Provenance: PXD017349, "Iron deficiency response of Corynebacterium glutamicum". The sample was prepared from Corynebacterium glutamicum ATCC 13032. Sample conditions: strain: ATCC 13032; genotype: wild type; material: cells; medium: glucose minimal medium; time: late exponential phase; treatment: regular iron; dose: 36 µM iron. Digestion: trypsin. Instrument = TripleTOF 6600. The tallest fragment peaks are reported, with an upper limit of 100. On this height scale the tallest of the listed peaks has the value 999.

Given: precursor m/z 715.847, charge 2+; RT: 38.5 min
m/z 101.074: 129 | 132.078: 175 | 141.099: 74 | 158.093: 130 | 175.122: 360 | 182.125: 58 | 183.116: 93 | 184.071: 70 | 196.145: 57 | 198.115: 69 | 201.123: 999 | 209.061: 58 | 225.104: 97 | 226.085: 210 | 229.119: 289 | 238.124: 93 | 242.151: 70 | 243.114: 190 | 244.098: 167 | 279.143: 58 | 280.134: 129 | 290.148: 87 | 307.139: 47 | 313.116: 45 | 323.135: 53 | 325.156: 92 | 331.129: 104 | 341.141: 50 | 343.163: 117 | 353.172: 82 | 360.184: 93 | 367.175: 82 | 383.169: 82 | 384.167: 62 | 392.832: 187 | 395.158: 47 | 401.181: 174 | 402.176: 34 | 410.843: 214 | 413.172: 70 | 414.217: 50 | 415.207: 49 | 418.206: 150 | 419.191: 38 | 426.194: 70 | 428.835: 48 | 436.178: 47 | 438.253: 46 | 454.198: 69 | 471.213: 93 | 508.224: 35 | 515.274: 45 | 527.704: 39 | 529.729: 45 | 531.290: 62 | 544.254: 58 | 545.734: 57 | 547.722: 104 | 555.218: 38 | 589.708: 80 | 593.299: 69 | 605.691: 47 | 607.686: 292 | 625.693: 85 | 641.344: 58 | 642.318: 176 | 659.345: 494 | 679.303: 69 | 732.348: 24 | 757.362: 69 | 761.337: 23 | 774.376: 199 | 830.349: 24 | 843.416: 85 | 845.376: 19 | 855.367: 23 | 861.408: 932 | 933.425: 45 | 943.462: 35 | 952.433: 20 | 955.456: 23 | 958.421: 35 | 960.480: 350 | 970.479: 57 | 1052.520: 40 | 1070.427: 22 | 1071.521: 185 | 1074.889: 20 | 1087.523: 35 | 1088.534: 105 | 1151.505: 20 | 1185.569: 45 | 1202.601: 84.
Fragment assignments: 175.122 y1; 290.148 y2; 418.206 y3; 531.290 y4; 659.345 y5; 774.376 y6; 861.408 y7; 960.480 y8; 1088.534 y9; 229.119 b2; 343.163 b3; 158.093 y1-NH3; 401.181 y3-NH3; 641.344 y5-H2O; 642.318 y5-NH3; 943.462 y8-NH3; 1071.521 y9-NH3; 1185.569 y10-NH3; 325.156 b3-H2O; 454.198 b4-NH3; 201.123 a2; 242.151 int. QI
Best match: DLNQVSDQIQDR (prob. 99%)
Formula: C57H95N19O24 | Monoisotopic mass: 1429.6797 Da | Explained intensity: 50% | Cleavages seen: 10 of 11 | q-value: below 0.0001 | Protein match: Uncharacterized protein (Cgl2932, Q8NLL0) | Protein's organism: Corynebacterium glutamicum